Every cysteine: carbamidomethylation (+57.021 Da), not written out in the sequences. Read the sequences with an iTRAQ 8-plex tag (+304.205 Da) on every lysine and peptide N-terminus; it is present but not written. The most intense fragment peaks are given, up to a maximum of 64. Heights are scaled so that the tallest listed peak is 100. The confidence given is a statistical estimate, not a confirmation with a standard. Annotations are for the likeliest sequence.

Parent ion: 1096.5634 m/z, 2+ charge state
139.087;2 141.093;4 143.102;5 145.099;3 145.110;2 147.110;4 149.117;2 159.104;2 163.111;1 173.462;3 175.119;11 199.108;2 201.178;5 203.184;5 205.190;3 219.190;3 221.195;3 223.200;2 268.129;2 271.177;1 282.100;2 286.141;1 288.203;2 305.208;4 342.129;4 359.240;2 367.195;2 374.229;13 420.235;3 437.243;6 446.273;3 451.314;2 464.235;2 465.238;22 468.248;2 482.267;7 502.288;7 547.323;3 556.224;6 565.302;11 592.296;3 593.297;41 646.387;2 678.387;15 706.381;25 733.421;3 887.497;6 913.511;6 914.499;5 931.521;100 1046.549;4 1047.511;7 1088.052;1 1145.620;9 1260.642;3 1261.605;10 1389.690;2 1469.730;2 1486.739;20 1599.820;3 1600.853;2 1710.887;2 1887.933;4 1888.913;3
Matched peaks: 175.119 (y1), 199.108 (internal-PT), 268.129 (internal-PTS-H2O), 271.177 (y2-NH3), 286.141 (internal-PTS), 288.203 (y2), 342.129 (internal-PED), 359.240 (y3), 437.243 (a1), 446.273 (y4), 465.238 (b1), 468.248 (internal-QLPE), 547.323 (y5), 556.224 (internal-PEDVD), 565.302 (a2), 593.297 (b2), 646.387 (y6), 678.387 (a3), 706.381 (b3), 733.421 (y7), 913.511 (y9-H2O), 914.499 (y9-NH3), 931.521 (y9), 1046.549 (y10), 1047.511 (b6), 1088.052 (parent-NH3++), 1145.620 (y11), 1260.642 (y12), 1261.605 (b8), 1389.690 (y13), 1469.730 (y14-NH3), 1486.739 (y14), 1599.820 (y15)
Best candidate: CQLPEDVDPTSVTSALR
Assignment confidence: near certain
Molecular formula: C85[13C]7H154N25[15N]O33S; Matched intensity: 75%; Cleavages seen: 15 of 16; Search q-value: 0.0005; Measured neutral mass: 2191.112 Da

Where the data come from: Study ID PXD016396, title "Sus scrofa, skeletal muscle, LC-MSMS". The sample material stems from Sus scrofa domesticus. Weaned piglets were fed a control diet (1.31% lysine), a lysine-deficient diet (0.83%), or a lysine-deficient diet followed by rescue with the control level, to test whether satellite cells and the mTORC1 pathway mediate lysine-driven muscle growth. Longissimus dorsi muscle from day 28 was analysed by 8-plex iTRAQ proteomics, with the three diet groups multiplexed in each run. Sample details: run type: fraction series; strain: Duroc x Landrace x Large White crossbred; material: longissimus dorsi skeletal muscle; multiplexed diets: control (1.31% lysine), lysine deficiency (0.83% lysine), lysine rescue, pooled reference; fraction: 14. Digestion: trypsin. The peptide ions were fragmented by HCD; the mass spectrometer was Orbitrap Fusion.